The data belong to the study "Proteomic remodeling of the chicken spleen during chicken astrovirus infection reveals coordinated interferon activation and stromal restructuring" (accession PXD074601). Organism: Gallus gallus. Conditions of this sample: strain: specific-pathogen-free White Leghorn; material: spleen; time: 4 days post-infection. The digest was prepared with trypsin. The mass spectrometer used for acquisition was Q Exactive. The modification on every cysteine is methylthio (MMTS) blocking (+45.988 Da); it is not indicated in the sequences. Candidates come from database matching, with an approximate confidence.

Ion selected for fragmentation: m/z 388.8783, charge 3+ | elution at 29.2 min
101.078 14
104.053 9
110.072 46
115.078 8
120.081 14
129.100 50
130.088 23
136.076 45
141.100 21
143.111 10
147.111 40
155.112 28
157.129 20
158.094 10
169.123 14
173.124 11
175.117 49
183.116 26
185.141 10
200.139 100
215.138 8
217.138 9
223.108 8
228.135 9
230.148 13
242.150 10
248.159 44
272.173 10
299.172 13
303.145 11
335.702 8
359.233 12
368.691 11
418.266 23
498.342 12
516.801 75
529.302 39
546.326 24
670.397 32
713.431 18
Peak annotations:
- y1, 147.111
- y2, 248.159
- y6²⁺, 368.691
- y1-NH3, 130.088
- y2-H2O, 230.148
- M immonium, 104.053
- H immonium, 110.072
Sequence: ILMAHDVHTK
How sure: fairly high
Mods: none
Molecular formula: C51H85N15O14S
Cleavages seen: 3 of 9
From protein: N-acetyltaurine hydrolase (PTER, A0A8V0XHV6)
Protein positions: 293-302
Order not fixed by the main ion series: I1-A4, H5-H8